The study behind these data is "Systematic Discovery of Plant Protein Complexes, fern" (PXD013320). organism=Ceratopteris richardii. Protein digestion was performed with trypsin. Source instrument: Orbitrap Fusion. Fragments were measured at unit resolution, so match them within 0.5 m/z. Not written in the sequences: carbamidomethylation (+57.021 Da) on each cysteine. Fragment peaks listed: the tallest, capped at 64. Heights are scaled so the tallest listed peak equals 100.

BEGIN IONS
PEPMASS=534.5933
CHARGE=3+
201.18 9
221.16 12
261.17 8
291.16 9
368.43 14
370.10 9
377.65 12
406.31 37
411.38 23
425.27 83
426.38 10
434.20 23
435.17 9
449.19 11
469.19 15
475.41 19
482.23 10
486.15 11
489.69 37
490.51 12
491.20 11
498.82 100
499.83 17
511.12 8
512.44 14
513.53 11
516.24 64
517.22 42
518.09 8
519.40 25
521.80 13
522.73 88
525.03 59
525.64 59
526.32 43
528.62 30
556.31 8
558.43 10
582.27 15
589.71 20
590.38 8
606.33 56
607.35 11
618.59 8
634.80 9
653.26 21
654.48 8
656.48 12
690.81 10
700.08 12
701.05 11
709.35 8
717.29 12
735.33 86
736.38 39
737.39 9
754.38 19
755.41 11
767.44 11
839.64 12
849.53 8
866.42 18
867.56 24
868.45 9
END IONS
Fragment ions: 291.16 [y(3)], 406.31 [y(4)], 519.40 [y(5)], 606.33 [y(6)], 735.33 [y(7)], 368.43 [y(7)++], 475.41 [y(9)++], 511.12 [y(10)++], 469.19 [b(4)], 582.27 [b(5)], 653.26 [b(6)], 754.38 [b(7)], 377.65 [b(7)++], 867.56 [b(8)], 434.20 [b(8)++], 498.82 [b(9)++], 656.48 [b(12)++], 700.08 [b(13)++], 528.62 [parent-H2O+++], 607.35 [y(6) M+1], 736.38 [y(7) M+1], 755.41 [b(7) M+1], 868.45 [b(8) M+1]
Candidate peptides:
1. HSDELATLESLDSGK, 75%
2. HSDEIATLESLDSGK, 20%